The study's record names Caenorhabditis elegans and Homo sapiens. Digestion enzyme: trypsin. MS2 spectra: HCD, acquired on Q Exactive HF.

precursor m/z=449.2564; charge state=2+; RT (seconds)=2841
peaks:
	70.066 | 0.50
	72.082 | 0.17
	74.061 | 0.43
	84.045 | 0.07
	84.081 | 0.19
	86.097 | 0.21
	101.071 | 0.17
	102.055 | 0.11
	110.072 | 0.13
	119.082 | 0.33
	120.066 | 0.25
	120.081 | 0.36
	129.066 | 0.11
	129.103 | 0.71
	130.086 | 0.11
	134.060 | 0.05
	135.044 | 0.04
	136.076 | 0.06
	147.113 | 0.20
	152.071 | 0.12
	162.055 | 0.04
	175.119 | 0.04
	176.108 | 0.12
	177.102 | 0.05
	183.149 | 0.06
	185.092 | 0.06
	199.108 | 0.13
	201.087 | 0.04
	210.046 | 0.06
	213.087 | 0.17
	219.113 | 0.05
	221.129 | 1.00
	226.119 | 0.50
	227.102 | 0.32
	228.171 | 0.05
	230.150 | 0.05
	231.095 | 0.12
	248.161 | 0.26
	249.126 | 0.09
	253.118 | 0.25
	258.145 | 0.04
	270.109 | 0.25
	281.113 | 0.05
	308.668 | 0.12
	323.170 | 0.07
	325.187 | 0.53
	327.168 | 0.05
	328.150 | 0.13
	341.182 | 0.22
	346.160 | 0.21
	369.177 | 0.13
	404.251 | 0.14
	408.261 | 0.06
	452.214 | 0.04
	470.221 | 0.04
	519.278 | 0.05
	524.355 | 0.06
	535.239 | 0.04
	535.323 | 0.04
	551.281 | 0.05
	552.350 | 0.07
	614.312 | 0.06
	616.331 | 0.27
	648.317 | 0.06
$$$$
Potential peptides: no reliable match
Neutral mass: 896.498 Da